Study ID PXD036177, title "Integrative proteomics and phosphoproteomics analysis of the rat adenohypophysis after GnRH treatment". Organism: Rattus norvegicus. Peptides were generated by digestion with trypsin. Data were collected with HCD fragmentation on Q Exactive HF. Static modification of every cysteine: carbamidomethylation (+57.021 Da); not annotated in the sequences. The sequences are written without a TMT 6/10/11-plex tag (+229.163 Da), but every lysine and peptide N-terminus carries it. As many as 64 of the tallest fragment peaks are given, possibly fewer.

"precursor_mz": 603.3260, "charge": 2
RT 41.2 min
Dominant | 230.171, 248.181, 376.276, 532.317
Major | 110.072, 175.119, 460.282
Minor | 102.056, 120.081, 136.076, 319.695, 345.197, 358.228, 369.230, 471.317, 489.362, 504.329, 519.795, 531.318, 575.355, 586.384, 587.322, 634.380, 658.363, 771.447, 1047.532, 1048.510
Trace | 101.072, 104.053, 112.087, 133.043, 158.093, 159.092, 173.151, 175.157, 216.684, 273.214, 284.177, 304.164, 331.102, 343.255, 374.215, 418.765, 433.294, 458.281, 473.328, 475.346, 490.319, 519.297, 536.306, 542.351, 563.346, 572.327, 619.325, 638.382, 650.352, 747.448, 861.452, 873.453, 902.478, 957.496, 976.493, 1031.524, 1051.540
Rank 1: DIEALMER, 99%
Modified residues: only the fixed ones; Elemental formula: C48[13C]4H89N12[15N]O17S; Calculated monoisotopic mass: 1204.6325 Da; Error: +4.1 ppm; Cleavages seen: 7 of 7; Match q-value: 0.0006; Neutral mass: 1204.637 Da; Order not fixed by the main ion series: none
Labelled peaks:
| m/z | ion |
|---|---|
| 175.119 | y1 |
| 304.164 | y2 |
| 619.325 | y5 |
| 861.452 | y7 |
| 345.197 | b1 |
| 458.281 | b2 |
| 587.322 | b3 |
| 658.363 | b4 |
| 771.447 | b5 |
| 1031.524 | b7 |
| 158.093 | y1-NH3 |
| 102.056 | Imm-E |
| 104.053 | Imm-M |
| 112.087 | Imm-R-NH3 |
| 230.171 | tag ion |